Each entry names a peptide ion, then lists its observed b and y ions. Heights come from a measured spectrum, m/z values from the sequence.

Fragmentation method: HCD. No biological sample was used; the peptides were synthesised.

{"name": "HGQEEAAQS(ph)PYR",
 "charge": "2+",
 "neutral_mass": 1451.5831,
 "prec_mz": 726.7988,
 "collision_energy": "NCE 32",
 "peaks": [[175.119,27,"y1"],[195.088,100,"b2"],[323.146,17,"b3"],[338.182,4,"y2"],[435.235,94,"y3"],[452.189,28,"b4"],[581.231,27,"b5"],[602.233,9,"y4"],[652.269,21,"b6"],[723.306,16,"b7"],[801.329,9,"y6"],[851.364,13,"b8"],[872.366,14,"y7"],[1001.409,8,"y8"],[1130.451,9,"y9"],[1315.531,33,"y11"]]}

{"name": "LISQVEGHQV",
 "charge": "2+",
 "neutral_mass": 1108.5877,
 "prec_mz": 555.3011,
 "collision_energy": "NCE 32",
 "peaks": [[227.175,31,"b2"],[246.145,8,"y2"],[314.207,4,"b3"],[383.204,14,"y3"],[440.225,25,"y4"],[442.217,2,"y8²⁺"],[569.268,29,"y5"],[668.336,36,"y6"],[796.395,5,"y7"],[883.427,100,"y8"],[996.511,8,"y9"]]}

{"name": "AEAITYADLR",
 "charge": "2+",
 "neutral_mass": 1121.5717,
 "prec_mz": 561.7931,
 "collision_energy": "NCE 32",
 "peaks": [[175.119,5,"y1"],[201.087,72,"b2"],[272.124,69,"b3"],[288.203,47,"y2"],[369.693,2,"y6²⁺"],[385.208,4,"b4"],[403.230,5,"y3"],[474.267,13,"y4"],[486.256,2,"b5"],[637.330,31,"y5"],[720.356,2,"b7"],[738.378,100,"y6"],[851.462,27,"y7"],[922.499,43,"y8"]]}

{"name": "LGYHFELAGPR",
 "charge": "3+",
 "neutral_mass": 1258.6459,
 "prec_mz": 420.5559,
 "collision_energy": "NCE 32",
 "peaks": [[136.589,2,"y2²⁺"],[165.100,2,"y3²⁺"],[171.113,4,"b2"],[175.119,13,"y1"],[272.172,12,"y2"],[329.193,46,"y3"],[374.177,2,"b6²⁺"],[400.230,70,"y4"],[463.746,76,"y8²⁺"],[471.235,6,"b4"],[513.314,41,"y5"],[545.277,5,"y9²⁺"],[573.788,18,"y10²⁺"],[618.303,6,"b5"],[642.357,56,"y6"],[747.346,17,"b6"],[789.425,100,"y7"],[860.430,3,"b7"],[926.484,11,"y8"]]}

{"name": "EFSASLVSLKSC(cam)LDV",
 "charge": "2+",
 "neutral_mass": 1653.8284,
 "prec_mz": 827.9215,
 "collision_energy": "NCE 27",
 "peaks": [[118.086,3,"y1"],[233.113,20,"y2"],[277.118,16,"b2"],[346.197,4,"y3"],[364.150,10,"b3"],[435.187,6,"b4"],[522.219,6,"b5"],[593.260,5,"y5"],[635.304,14,"b6"],[721.355,36,"y6"],[734.372,17,"b7"],[834.439,24,"y7"],[921.471,100,"y8"],[1020.539,71,"y9"],[1133.623,21,"y10"],[1220.656,34,"y11"],[1291.693,13,"y12"],[1309.646,9,"b12"],[1378.725,17,"y13"]]}

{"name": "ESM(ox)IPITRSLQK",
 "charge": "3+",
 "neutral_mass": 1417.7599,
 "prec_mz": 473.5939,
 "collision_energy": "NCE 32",
 "peaks": [[147.113,10,"y1"],[275.171,2,"y2"],[364.117,2,"b3"],[366.722,1,"y6²⁺"],[423.264,4,"y7²⁺"],[471.790,100,"y8²⁺"],[528.332,11,"y9²⁺"],[601.850,2,"y10²⁺"],[645.366,1,"y11²⁺"],[732.436,11,"y6"],[845.520,6,"y7"],[942.573,8,"y8"]]}

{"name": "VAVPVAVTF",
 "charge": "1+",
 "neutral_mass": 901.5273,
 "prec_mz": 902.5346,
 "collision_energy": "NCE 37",
 "peaks": [[166.086,4,"y1"],[171.113,42,"b2"],[267.134,28,"y2"],[270.181,24,"b3"],[367.234,100,"b4"],[466.302,14,"b5"],[537.340,12,"b6"],[633.361,3,"y6"]]}

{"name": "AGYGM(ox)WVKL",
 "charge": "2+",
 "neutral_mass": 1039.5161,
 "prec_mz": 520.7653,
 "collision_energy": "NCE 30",
 "peaks": [[129.066,21,"b2"],[132.102,13,"y1"],[260.197,100,"y2"],[292.129,9,"b3"],[349.151,3,"b4"],[359.265,10,"y3"],[375.204,3,"y6²⁺"],[456.736,40,"y7²⁺"],[485.247,5,"y8²⁺"],[496.186,5,"b5"],[545.345,21,"y4"],[682.265,12,"b6"],[692.380,16,"y5"],[749.401,98,"y6"],[781.334,17,"b7"],[912.465,25,"y7"],[969.486,33,"y8"]]}